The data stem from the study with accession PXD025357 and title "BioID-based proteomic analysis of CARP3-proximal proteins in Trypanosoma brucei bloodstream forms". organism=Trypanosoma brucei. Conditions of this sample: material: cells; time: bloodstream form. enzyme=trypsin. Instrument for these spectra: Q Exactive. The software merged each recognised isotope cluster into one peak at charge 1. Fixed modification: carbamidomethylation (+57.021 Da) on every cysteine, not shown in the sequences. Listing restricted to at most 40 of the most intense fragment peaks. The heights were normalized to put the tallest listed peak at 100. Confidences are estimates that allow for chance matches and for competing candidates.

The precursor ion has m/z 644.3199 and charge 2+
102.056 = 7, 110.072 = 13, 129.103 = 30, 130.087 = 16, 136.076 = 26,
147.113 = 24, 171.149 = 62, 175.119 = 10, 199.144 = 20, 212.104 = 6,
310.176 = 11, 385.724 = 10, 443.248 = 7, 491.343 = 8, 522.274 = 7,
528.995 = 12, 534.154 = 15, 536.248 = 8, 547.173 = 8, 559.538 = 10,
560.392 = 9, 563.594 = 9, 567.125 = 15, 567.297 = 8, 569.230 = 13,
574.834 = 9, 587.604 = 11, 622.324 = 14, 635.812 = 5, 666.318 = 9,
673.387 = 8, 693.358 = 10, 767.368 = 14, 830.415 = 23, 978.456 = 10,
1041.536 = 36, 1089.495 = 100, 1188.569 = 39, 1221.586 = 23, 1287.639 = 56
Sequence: VVGSDHATPNYK [near certain]
Formula: C56H86N16O19; Theoretical neutral mass: 1286.6255 Da; Error: -0.2 ppm; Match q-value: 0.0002; Species: Trypanosoma brucei; Neutral mass: 1286.625 Da
Assignments:
147.113 → y1
310.176 → y2
622.324 → y5
693.358 → y6
830.415 → y7
1089.495 → y10
1188.569 → y11
199.144 → b2
666.318 → b7
767.368 → b8
978.456 → b10
129.103 → y1-H2O
130.087 → y1-NH3
536.248 → y10-H2O++
171.149 → a2
635.812 → p-NH3++
1287.639 → p
212.104 → PN internal
110.072 → immonium H
136.076 → immonium Y